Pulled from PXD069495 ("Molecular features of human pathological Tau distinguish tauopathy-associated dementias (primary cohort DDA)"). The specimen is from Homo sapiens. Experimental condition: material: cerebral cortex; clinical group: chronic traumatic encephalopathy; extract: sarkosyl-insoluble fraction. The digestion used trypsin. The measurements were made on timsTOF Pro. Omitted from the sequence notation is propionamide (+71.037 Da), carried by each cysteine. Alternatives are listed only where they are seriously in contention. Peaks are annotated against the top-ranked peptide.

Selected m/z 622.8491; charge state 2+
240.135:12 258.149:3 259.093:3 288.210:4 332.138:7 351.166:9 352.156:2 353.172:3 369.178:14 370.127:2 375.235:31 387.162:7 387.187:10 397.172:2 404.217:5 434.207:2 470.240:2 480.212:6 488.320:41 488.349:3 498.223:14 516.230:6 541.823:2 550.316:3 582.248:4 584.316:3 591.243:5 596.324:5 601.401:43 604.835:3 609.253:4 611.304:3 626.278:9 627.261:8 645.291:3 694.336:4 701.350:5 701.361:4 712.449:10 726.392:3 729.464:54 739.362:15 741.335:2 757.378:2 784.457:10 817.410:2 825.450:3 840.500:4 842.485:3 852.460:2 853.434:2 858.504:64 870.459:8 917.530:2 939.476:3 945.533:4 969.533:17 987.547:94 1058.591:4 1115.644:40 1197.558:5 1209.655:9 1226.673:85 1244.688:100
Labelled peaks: 375.235 = y3 +SLR, 488.320 = y4 +L, 601.401 = y5 +L, 729.464 = y6 +Q, 858.504 = y7 +E, 987.547 = y8 +E, 1115.644 = y9 +K, 387.187 = b3 +EKE, 516.230 = b4 +E, 757.378 = b6 +QL, 870.459 = b7 +L, 840.500 = y7-H2O, 969.533 = y8-H2O, 240.135 = b2-H2O, 369.178 = b3-H2O, 498.223 = b4-H2O, 626.278 = b5-H2O, 627.261 = b5-NH3, 739.362 = b6-H2O, 853.434 = b7-NH3, 939.476 = b8-H2O, 470.240 = b8-H2O(2+), 1244.688 = prec, 259.093 = int. EE
Best hit: EKEEQLLSLR
How sure: 99%
Other candidates: none close
Chemical formula: C53H93N15O19 | Cleavages seen: 7 of 9 | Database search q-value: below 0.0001 | Observed mass: 1243.684 Da | Order not fixed by the main ion series: S8-R10